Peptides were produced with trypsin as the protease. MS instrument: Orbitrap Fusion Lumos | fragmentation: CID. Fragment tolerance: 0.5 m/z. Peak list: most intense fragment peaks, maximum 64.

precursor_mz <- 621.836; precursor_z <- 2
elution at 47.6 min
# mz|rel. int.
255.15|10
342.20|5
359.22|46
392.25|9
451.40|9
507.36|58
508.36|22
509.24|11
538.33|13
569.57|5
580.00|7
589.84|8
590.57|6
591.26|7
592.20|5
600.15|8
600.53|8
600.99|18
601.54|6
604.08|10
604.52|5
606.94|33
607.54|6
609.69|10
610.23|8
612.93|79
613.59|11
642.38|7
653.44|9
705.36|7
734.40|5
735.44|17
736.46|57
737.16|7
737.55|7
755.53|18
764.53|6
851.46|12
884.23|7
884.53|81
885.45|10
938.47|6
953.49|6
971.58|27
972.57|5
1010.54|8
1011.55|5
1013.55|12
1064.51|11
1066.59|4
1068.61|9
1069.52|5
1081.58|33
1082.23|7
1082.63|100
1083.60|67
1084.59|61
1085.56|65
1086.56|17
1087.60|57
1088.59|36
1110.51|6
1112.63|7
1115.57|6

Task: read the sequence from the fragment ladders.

The precursor ion (m/z 621.836, charge 2+) has a neutral mass of 1241.657 Da.

y series, read from the C-terminus, beginning at water plus a proton (19.018):
y 359.22: +340.20 = a gap that this step does not resolve
y 764.53: +405.31 = a gap that this step does not resolve
y 851.46: +86.93 = S
Taking the last y ion from MH+ leaves 391.20 = S with the terminal +304.21

b ladder from the N-terminus, baseline proton = 1.007:
b1 392.25: +391.24 = S with the terminal +304.21
b3 642.38: +250.13 = maybe H + L/I, or S + Y; order not shown
b4 755.53: +113.15 = L/I
b5 884.53: +129.00 = E
b6 971.58: +87.05 = S
b7 1068.61: +97.03 = P
(MH+ - H2O) less the final b ion: 156.04 = R

b 642.38 plus y 764.53 differs from the neutral mass plus two protons by 163.24 = Y

matched_peptide = (+304.21)-SSYLESPR; calculated_mass = 1241.658 Da. The masses do not tell L from I, so that choice is not read from the ladders.

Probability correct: 99%
Fragment ions: y2-NH3 = 255.15, y3-NH3 = 342.20, y3 = 359.22, b1 = 392.25, a2 = 451.40, p-H2O++ = 612.93, b3 = 642.38, b4 = 755.53, y6 = 764.53, y7 = 851.46, b5 = 884.53, b5 isotope = 885.45, b6-H2O = 953.49, b6 = 971.58, b6 isotope = 972.57, b7 = 1068.61, b7 isotope = 1069.52